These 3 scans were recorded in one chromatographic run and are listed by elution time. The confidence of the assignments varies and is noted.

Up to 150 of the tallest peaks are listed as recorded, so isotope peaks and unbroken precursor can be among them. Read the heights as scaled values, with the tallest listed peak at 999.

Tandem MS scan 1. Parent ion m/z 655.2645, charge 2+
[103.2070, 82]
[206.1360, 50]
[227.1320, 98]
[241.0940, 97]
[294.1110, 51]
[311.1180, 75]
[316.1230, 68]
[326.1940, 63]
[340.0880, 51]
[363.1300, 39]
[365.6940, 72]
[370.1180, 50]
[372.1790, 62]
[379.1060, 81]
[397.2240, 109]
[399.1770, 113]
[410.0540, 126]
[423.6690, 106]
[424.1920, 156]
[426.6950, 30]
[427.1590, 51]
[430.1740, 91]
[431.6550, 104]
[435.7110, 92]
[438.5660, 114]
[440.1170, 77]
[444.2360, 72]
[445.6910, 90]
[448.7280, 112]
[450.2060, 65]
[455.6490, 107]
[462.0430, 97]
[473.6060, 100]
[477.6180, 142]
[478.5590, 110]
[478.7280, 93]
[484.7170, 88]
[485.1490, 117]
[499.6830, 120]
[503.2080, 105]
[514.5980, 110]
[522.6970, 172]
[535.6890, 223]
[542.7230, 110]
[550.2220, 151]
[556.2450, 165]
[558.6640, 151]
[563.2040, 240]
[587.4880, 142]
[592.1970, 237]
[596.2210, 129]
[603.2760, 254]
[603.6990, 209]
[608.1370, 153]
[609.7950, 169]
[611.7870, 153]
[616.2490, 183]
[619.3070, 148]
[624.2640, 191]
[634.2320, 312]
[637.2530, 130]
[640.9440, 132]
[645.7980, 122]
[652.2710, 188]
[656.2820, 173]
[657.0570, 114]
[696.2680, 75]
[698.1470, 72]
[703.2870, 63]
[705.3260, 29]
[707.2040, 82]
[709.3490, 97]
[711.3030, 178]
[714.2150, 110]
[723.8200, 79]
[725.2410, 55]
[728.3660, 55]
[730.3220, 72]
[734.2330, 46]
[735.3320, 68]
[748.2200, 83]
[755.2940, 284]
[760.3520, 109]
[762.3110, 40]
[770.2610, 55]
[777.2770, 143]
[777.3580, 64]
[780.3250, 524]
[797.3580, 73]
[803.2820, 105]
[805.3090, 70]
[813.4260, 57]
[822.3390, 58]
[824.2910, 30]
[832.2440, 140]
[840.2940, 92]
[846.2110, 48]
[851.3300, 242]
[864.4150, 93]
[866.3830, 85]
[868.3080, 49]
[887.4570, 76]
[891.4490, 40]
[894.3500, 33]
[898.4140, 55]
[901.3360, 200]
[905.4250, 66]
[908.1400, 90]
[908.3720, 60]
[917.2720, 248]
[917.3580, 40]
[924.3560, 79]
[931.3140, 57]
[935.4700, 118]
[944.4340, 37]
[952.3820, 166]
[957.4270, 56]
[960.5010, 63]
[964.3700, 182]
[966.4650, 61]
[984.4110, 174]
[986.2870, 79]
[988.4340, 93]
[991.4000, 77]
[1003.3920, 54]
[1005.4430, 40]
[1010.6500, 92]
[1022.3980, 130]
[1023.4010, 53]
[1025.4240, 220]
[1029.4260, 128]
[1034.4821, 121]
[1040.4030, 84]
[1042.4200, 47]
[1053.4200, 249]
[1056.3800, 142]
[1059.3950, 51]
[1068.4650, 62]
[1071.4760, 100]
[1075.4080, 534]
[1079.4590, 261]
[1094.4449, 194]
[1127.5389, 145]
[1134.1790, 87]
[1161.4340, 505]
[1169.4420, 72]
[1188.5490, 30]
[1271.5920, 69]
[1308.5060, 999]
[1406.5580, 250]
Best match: no peptide assigned

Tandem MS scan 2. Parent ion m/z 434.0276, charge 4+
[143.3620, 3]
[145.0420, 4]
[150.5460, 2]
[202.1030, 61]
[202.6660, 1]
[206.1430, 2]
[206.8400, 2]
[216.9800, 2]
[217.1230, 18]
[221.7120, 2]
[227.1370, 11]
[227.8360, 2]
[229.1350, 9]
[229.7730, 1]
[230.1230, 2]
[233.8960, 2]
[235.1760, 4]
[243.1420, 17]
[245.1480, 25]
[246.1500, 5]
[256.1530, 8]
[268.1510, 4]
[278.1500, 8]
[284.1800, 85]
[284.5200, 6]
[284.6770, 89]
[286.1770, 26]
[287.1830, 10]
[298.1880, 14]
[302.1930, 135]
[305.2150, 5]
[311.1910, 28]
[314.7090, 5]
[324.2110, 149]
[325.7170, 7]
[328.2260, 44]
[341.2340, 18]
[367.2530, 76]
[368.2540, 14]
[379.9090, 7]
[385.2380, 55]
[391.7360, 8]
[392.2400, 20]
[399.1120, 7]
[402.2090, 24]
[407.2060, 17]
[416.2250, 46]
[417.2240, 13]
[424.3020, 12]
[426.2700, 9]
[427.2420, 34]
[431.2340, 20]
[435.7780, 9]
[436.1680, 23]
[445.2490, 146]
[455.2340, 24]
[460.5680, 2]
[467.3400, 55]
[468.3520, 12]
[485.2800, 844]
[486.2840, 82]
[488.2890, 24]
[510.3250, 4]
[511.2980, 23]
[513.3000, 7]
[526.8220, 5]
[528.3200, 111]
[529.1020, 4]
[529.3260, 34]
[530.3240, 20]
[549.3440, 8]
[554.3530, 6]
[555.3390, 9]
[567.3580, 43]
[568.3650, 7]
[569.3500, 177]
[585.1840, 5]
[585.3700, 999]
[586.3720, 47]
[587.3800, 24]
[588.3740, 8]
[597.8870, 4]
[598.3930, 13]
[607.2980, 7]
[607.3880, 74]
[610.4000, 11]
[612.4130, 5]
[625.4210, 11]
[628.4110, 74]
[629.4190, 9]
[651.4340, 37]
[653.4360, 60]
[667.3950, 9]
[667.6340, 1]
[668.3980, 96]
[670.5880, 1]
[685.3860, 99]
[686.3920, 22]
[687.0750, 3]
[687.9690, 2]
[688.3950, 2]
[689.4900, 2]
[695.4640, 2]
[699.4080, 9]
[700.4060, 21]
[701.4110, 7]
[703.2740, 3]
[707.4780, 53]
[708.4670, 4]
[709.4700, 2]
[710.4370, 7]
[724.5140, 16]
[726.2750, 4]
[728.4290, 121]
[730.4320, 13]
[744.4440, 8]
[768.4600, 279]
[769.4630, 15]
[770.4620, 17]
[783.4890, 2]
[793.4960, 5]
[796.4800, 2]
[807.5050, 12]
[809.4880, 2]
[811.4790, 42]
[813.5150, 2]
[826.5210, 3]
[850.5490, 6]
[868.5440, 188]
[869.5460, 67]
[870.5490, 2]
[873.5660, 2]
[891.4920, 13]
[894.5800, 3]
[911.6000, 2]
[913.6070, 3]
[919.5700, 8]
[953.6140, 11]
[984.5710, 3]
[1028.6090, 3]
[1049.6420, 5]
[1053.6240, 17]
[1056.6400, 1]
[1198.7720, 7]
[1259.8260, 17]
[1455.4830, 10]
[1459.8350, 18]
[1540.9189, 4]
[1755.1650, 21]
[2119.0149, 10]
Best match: unknown

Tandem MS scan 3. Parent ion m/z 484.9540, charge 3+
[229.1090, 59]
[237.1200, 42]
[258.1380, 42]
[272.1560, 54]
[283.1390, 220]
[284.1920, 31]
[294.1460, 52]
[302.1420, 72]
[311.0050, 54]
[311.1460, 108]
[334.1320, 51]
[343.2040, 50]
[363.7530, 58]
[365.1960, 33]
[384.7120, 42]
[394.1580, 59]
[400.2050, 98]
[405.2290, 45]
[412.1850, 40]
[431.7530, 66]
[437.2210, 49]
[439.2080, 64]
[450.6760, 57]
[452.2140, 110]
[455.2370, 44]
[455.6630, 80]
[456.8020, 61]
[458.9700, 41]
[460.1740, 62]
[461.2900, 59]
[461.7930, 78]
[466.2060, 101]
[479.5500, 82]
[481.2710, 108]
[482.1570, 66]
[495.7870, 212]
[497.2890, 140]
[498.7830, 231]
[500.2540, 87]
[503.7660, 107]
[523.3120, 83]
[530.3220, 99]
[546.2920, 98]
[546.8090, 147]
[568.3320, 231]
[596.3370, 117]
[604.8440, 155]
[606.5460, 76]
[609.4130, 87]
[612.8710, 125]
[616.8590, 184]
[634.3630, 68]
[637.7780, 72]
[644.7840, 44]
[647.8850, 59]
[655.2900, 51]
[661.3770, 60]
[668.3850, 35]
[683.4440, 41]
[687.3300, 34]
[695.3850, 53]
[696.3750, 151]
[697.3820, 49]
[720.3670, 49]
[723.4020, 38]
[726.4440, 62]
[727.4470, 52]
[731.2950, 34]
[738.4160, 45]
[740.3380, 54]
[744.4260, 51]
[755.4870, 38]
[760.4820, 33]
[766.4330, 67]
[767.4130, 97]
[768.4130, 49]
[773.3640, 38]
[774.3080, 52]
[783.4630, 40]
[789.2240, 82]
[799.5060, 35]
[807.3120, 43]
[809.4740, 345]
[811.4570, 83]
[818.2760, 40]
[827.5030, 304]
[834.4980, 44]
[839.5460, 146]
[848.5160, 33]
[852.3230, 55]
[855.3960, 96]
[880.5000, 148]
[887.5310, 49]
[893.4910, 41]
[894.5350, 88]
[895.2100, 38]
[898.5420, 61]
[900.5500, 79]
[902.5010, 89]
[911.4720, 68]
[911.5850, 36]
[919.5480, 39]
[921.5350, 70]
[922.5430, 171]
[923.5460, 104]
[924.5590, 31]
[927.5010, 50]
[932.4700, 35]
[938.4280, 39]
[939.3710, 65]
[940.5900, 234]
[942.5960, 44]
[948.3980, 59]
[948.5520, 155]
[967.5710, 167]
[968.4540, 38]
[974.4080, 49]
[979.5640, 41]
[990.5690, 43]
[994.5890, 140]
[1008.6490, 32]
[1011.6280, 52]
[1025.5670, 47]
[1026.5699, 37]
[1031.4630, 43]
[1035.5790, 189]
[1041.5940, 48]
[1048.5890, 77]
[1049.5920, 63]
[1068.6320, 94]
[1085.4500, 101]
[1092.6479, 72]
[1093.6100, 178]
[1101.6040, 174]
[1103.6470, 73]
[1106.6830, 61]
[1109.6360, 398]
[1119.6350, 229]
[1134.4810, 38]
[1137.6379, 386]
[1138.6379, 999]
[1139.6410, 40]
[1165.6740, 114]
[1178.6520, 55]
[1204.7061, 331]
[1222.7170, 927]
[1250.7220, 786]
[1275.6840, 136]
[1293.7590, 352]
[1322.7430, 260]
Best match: no peptide assigned

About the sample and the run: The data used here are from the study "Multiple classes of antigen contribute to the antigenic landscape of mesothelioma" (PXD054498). Organism(s): Homo sapiens. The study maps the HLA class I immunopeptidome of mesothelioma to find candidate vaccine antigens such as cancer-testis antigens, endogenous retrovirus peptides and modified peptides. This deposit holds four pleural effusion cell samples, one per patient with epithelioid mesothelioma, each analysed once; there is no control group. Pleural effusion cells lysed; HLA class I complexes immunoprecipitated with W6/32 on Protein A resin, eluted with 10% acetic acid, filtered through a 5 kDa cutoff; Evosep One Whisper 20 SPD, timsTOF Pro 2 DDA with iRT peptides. Conditions of this sample: material: pleural effusion cells; clinical group: epithelioid malignant pleural mesothelioma; extract: HLA class I peptides (W6/32 immunoprecipitation). Protease: none. Mass spectrometer used: Bruker Daltonics timsTOF series.